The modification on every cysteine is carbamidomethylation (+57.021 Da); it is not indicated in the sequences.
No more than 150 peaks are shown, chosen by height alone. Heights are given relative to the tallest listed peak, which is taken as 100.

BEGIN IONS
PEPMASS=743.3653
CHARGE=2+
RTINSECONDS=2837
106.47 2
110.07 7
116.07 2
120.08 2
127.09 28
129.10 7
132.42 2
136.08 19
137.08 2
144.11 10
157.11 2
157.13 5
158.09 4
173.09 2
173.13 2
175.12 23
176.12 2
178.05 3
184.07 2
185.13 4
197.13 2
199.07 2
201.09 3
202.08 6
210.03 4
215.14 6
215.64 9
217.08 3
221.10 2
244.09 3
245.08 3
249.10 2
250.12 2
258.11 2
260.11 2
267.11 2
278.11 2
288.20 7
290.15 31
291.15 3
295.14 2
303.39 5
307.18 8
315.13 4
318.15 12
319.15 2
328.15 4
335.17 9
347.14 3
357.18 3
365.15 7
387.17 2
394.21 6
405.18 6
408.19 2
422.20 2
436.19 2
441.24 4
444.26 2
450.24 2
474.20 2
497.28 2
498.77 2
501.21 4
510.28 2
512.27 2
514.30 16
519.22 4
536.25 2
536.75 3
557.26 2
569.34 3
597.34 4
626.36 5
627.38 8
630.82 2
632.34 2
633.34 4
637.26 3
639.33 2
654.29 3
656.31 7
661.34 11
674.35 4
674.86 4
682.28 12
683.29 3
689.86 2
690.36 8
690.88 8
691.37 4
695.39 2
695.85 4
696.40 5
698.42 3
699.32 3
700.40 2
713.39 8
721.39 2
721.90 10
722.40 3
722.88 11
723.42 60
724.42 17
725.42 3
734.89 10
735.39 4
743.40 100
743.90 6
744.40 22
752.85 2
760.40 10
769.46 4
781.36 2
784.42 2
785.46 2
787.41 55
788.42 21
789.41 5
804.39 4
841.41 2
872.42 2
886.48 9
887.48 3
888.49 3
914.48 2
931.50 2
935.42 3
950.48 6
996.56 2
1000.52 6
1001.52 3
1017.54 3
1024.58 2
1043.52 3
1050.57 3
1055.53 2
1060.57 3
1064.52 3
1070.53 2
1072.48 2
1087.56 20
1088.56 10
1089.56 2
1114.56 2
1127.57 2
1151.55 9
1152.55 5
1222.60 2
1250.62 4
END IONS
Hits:
#1 K[Carbamyl]YSNYPGPTLM[Oxidation]R, fair, 80%
#2 something else, speculative, 20%
Peak identities: 175.12 (y1+) | 633.34 (y5+) | 690.36 (y6+) | 787.41 (y7+) | 394.21 (y7++) | 950.48 (y8+) | 1064.52 (y9+) | 1151.55 (y10+) | 335.17 (b2+) | 422.20 (b3+) | 536.25 (b4+) | 699.32 (b5+) | 656.31 (b11++) | 157.11 (y1-H2O+) | 158.09 (y1-NH3+) | 569.34 (y5-CH4SO+) | 626.36 (y6-CH4SO+) | 723.42 (y7-CH4SO+) | 886.48 (y8-CH4SO+) | 1000.52 (y9-CH4SO+) | 1087.56 (y10-CH4SO+) | 1250.62 (y11-CH4SO+) | 318.15 (b2-NH3+) | 405.18 (b3-NH3+) | 519.22 (b4-NH3+) | 682.28 (b5-NH3+) | 144.11 (a1+) | 307.18 (a2+) | 347.14 (internal-YSN-H2O) | 365.15 (internal-YSN) | 136.08 (immonium Y) | 137.08 (immonium Y isotope) | 176.12 (y1+ isotope) | 319.15 (b2-NH3+ isotope) | 683.29 (b5-NH3+ isotope) | 691.37 (y6+ isotope) | 724.42 (y7-CH4SO+ isotope) | 725.42 (y7-CH4SO+ 2nd isotope) | 788.42 (y7+ isotope) | 887.48 (y8-CH4SO+ isotope) | 888.49 (y8-CH4SO+ 2nd isotope) | 1001.52 (y9-CH4SO+ isotope) | 1088.56 (y10-CH4SO+ isotope) | 1089.56 (y10-CH4SO+ 2nd isotope) | 1152.55 (y10+ isotope)

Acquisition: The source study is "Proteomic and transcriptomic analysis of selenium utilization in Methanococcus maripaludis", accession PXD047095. Sampled organism(s): Methanococcus maripaludis. Experimental condition: strain: JJ (DSM 2067); genome: CP026606; material: cells; medium: McSe medium. The protein sample was treated with trypsin for digestion. Spectra were acquired by HCD fragmentation; the instrument was Q Exactive.